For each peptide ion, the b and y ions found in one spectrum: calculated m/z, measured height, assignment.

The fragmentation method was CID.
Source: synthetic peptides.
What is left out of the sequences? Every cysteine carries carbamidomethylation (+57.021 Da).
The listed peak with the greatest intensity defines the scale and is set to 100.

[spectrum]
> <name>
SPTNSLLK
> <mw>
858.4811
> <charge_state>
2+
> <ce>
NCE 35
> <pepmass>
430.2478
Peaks
147.113,7 "y1"
185.092,38 "b2"
260.197,7 "y2"
286.140,2 "b3"
338.205,9 "y6^2"
373.281,3 "y3"
386.732,100 "y7^2"
400.183,3 "b4"
460.313,9 "y4"
487.215,1 "b5"
574.356,18 "y5"
600.299,3 "b6"
675.404,68 "y6"
713.383,7 "b7"
772.456,8 "y7"

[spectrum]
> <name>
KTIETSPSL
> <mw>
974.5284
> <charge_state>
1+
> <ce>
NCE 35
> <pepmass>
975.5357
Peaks
316.187,12 "y3"
343.234,2 "b3"
403.219,5 "y4"
472.277,12 "b4"
504.266,3 "y5"
573.324,16 "b5"
633.309,5 "y6"
660.356,100 "b6"
746.393,8 "y7"
757.409,6 "b7"
844.441,19 "b8"
847.441,3 "y8"

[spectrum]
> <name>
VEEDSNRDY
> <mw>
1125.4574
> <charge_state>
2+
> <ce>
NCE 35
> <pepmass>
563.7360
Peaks
182.081,17 "y1"
229.118,28 "b2"
284.130,1 "y4^2"
297.108,6 "y2"
358.161,14 "b3"
385.159,4 "y6^2"
449.680,35 "y7^2"
453.209,3 "y3"
473.188,100 "b4"
473.199,100 "b8^2"
514.202,11 "y8^2"
567.252,6 "y4"
654.284,12 "y5"
674.263,15 "b6"
769.311,32 "y6"
830.364,4 "b7"
898.354,59 "y7"
945.391,11 "b8"
1027.396,3 "y8"

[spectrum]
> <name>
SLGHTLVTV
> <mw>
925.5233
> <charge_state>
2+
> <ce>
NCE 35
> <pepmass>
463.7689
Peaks
198.106,1 "b4^2"
201.123,11 "b2"
219.134,58 "y2"
258.145,1 "b3"
305.171,1 "b6^2"
318.202,6 "y3"
335.200,1 "y6^2"
354.706,3 "b7^2"
395.204,2 "b4"
405.229,63 "b8^2"
420.253,2 "y8^2"
431.286,1 "y4"
496.251,1 "b5"
532.334,1 "y5"
609.336,13 "b6"
669.393,1 "y6"
708.404,100 "b7"
726.414,11 "y7"
809.452,46 "b8"

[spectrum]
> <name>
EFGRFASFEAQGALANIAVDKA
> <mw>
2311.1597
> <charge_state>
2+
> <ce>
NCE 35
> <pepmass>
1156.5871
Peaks
333.177,7 "y3"
334.140,1 "b3"
432.245,19 "y4"
490.241,14 "b4"
503.282,35 "y5"
616.366,17 "y6"
621.346,1 "y13^2"
637.309,14 "b5"
664.307,4 "b12^2"
685.867,2 "y14^2"
699.826,5 "b13^2"
708.346,27 "b6"
730.409,30 "y7"
756.367,8 "b14^2"
759.402,2 "y15^2"
791.886,3 "b15^2"
795.378,19 "b7"
801.446,38 "y8"
838.436,5 "y17^2"
848.908,12 "b16^2"
905.450,37 "b17^2"
914.531,45 "y9"
940.968,11 "b18^2"
942.447,41 "b8"
985.568,14 "y10"
990.021,14 "y19^2"
990.502,14 "b19^2"
1018.532,38 "y20^2"
1042.589,49 "y11"
1048.016,11 "b20^2"
1071.489,100 "b9"
1092.066,85 "y21^2"
1112.063,28 "b21^2"
1142.526,28 "b10"
1170.648,4 "y12"
1241.685,64 "y13"
1270.585,98 "b11"
1327.607,25 "b12"
1370.727,22 "y14"
1398.644,69 "b13"
1511.728,87 "b14"
1517.796,15 "y15"
1582.765,82 "b15"
1604.828,23 "y16"
1675.865,9 "y17"
1696.808,38 "b16"
1809.892,71 "b17"
1822.933,7 "y18"
1880.929,40 "b18"
1979.035,1 "y19"
1979.997,45 "b19"

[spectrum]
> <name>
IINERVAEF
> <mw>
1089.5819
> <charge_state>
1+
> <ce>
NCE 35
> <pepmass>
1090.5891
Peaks
341.218,1 "b3"
366.166,3 "y3"
465.234,3 "y4"
470.261,3 "b4"
621.336,37 "y5"
626.362,31 "b5"
725.430,8 "b6"
750.378,6 "y6"
796.468,18 "b7"
864.421,5 "y7"
925.510,100 "b8"
977.505,2 "y8"

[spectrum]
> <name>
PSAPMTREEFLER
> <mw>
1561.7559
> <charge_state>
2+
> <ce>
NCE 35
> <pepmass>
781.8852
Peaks
256.129,4 "b3"
304.162,4 "y2"
353.182,2 "b4"
371.189,1 "b7^2"
417.246,8 "y3"
435.711,1 "b8^2"
484.222,5 "b5"
489.754,2 "y7^2"
500.232,3 "b9^2"
540.278,5 "y8^2"
564.314,100 "y4"
573.766,6 "b10^2"
585.270,3 "b6"
605.798,2 "y9^2"
630.308,5 "b11^2"
654.324,50 "y10^2"
689.843,31 "y11^2"
693.357,46 "y5"
694.829,33 "b12^2"
733.359,21 "y12^2"
741.371,23 "b7"
822.399,27 "y6"
870.414,36 "b8"
978.500,2 "y7"
999.456,82 "b9"
1079.548,2 "y8"
1146.525,14 "b10"
1210.589,1 "y9"
1259.609,20 "b11"
1307.641,3 "y10"
1378.678,1 "y11"
1388.651,100 "b12"
1465.710,1 "y12"

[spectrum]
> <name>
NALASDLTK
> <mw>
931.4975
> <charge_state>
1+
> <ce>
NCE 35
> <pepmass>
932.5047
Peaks
299.171,9 "b3"
361.245,58 "y3"
370.208,15 "b4"
457.241,3 "b5"
476.271,42 "y4"
563.304,45 "y5"
572.267,98 "b6"
634.341,100 "y6"
685.352,58 "b7"
747.425,60 "y7"
786.399,46 "b8"
818.462,39 "y8"

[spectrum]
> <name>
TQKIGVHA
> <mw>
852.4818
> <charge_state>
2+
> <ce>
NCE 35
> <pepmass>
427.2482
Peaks
192.106,1 "y4^2"
227.114,17 "y2"
230.114,62 "b2"
236.150,1 "b4^2"
264.661,1 "b5^2"
312.695,6 "y6^2"
326.182,4 "y3"
358.208,8 "b3"
376.724,6 "y7^2"
382.724,100 "b7^2"
383.204,100 "y4"
471.293,15 "b4"
496.288,42 "y5"
528.314,2 "b5"
624.383,97 "y6"
627.382,10 "b6"
752.441,1 "y7"
764.441,1 "b7"

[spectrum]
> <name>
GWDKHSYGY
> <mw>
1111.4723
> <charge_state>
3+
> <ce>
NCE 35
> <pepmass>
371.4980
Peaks
182.081,10 "y1"
239.103,2 "y2"
244.108,10 "b2"
244.119,10 "b4^2"
312.648,1 "b5^2"
313.632,1 "y5^2"
356.164,100 "b6^2"
359.135,4 "b3"
377.680,1 "y6^2"
402.166,2 "y3"
435.193,46 "y7^2"
437.696,3 "b7^2"
466.206,92 "b8^2"
487.230,1 "b4"
489.198,2 "y4"
528.233,4 "y8^2"
624.289,1 "b5"
626.257,1 "y5"
711.321,1 "b6"
754.352,1 "y6"
869.379,1 "y7"
874.384,1 "b7"

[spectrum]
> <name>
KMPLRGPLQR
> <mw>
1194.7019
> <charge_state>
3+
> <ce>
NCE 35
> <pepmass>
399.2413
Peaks
152.092,1 "y2^2"
175.119,3 "y1"
179.101,1 "b3^2"
208.634,1 "y3^2"
257.161,1 "y4^2"
260.143,3 "b2"
285.672,1 "y5^2"
303.178,1 "y2"
357.195,1 "b3"
363.722,1 "y6^2"
390.731,6 "b7^2"
416.262,1 "y3"
420.264,1 "y7^2"
447.273,1 "b8^2"
468.791,100 "y8^2"
511.302,1 "b9^2"
513.314,4 "y4"
534.311,39 "y9^2"
570.336,1 "y5"
626.381,1 "b5"
683.402,1 "b6"
780.455,1 "b7"
893.539,1 "b8"

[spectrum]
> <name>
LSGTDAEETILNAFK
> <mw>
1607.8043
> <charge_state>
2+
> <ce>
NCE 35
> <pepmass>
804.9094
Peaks
258.145,1 "b3"
294.181,13 "y2"
359.193,5 "b4"
365.218,20 "y3"
474.219,20 "b5"
479.261,67 "y4"
532.785,1 "y9^2"
545.257,9 "b6"
568.303,1 "y10^2"
592.345,83 "y5"
625.817,2 "y11^2"
674.299,19 "b7"
676.341,2 "y12^2"
704.851,13 "y13^2"
705.429,45 "y6"
748.367,18 "y14^2"
803.342,1 "b8"
806.477,1 "y7"
904.389,13 "b9"
935.520,97 "y8"
1017.474,24 "b10"
1064.562,100 "y9"
1130.558,24 "b11"
1135.599,73 "y10"
1244.600,12 "b12"
1250.626,51 "y11"
1315.638,14 "b13"
1351.674,8 "y12"
1408.695,20 "y13"
1462.706,10 "b14"
1495.728,3 "y14"